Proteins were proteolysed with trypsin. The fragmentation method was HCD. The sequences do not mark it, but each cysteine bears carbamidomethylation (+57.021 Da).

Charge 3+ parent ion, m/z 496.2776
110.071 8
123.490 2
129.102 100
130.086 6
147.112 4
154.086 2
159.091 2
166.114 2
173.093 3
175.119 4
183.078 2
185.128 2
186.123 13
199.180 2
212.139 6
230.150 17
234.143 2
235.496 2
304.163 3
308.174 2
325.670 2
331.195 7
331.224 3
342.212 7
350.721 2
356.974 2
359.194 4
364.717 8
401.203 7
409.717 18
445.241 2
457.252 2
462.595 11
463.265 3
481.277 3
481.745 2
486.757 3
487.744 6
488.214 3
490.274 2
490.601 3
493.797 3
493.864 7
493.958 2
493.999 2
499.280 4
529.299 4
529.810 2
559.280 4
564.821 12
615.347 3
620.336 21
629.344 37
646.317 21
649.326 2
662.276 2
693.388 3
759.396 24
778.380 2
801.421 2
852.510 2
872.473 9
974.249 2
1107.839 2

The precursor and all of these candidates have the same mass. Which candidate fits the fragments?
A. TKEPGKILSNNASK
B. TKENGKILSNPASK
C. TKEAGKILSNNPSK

C, sequence TKEAGKILSNNPSK. Totals of matched b and y ions: 7 for A, 7 for B and 17 for C.

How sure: almost certain, 99%
Annotated peaks: 147.112: y1; 234.143: y2; 331.195: y3; 445.241: y4; 559.280: y5; 646.317: y6; 759.396: y7; 872.473: y8; 529.299: y10^2; 564.821: y11^2; 629.344: y12^2; 693.388: y13^2; 462.595: y13^3; 230.150: b2; 359.194: b3; 615.347: b6; 308.174: b6^2; 364.717: b7^2; 129.102: y1-18; 130.086: y1-17; 620.336: y12-18^2; 212.139: b2-18; 490.274: parent-18^3; 490.601: parent-17^3; 186.123: int GK